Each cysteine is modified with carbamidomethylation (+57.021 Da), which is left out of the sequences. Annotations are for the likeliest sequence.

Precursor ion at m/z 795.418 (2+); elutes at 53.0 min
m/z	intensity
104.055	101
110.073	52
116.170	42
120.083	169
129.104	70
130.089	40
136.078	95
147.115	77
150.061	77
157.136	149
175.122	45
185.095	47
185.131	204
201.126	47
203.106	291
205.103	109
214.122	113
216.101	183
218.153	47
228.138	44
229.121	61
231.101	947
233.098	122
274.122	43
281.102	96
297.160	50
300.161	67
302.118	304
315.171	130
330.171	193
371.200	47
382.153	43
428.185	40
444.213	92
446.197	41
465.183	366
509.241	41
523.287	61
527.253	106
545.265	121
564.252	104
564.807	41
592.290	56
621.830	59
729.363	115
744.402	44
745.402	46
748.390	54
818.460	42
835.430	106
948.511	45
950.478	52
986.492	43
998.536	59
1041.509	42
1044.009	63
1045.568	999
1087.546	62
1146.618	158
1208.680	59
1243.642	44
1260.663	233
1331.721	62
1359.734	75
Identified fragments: 104.055 [immonium M]; 150.061 [y1]; 201.126 [int LS]; 203.106 [a2]; 205.103 [int TM-CO]; 214.122 [int VN]; 216.101 [int NT]; 229.121 [int EV]; 231.101 [b2]; 233.098 [int TM]; 281.102 [y2]; 297.160 [int VNT-H2O]; 315.171 [int VNT]; 330.171 [b3]; 382.153 [y3]; 444.213 [b4]; 523.287 [y9²⁺]; 527.253 [b5-H2O]; 545.265 [b5]; 564.807 [y10-H2O²⁺]; 592.290 [y5]; 621.830 [y11-H2O²⁺]; 748.390 [y6]; 835.430 [y7]; 948.511 [y8]; 998.536 [b9]; 1045.568 [y9]; 1146.618 [y10]; 1208.680 [b11]; 1243.642 [y11-NH3]; 1260.663 [y11]; 1359.734 [y12]
Candidate: TEVNTPLSRPITMM (almost certain, 99%)
Chemical formula: C67H116N18O22S2
Share of listed intensity explained: 65%
Bond coverage: 11 of 13
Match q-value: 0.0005
Source protein: Valine--tRNA ligase (valS, A0A291C1F8)

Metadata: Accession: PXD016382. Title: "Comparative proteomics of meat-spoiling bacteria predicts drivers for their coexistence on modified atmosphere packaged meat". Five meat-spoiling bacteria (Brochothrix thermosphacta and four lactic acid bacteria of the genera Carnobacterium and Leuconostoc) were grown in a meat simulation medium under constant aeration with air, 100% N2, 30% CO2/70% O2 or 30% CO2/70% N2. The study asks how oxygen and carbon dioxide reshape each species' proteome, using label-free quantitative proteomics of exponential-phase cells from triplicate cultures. The digestion used trypsin. The peptide ions were fragmented by HCD; the mass spectrometer was Q Exactive HF-X.